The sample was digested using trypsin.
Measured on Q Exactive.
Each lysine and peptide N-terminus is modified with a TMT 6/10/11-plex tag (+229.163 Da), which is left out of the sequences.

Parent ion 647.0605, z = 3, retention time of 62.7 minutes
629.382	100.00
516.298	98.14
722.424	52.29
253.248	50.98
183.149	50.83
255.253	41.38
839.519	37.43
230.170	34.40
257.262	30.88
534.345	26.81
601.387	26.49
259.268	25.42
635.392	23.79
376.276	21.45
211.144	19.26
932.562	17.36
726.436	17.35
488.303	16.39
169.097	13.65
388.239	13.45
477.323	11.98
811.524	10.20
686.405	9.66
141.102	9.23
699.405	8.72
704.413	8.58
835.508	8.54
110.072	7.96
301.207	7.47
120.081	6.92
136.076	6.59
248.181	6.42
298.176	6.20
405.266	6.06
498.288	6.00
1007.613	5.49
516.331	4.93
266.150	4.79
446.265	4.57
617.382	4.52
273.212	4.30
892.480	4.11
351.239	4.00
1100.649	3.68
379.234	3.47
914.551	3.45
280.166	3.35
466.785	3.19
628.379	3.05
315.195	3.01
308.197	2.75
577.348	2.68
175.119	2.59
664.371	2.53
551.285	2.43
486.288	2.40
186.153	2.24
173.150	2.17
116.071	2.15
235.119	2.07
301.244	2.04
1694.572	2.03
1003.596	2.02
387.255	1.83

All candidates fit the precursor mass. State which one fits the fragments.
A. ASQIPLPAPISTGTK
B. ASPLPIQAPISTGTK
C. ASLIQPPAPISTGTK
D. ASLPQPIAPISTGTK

ASQIPLPAPISTGTK, option A. Matches (b and y ions) = 17 for A, 12 for B, 14 for C and 13 for D.

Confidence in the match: very strong
Fragment ions: internal-PA-CO (141.102), internal-PA (169.097), internal-IP-CO (183.149), internal-IP (211.144), whole tag (230.170), internal-PAP (266.150), a1+ (273.212), internal-PIS-H2O (280.166), internal-PIS (298.176), b1+ (301.207), internal-PLP (308.197), y1+ (376.276), internal-PLPA (379.234), b2+ (388.239), y7++ (466.785), y2+ (477.323), a3+ (488.303), b3-H2O+ (498.288), b3+ (516.298), y3-H2O+ (516.331), y3+ (534.345), a4+ (601.387), y4-H2O+ (617.382), b4+ (629.382), y4+ (635.392), y5-H2O+ (704.413), y5+ (722.424), b5+ (726.436), a6+ (811.524), y6+ (835.508), b6+ (839.519), y7-H2O+ (914.551), y7+ (932.562), y8+ (1003.596), b8+ (1007.613), y9+ (1100.649)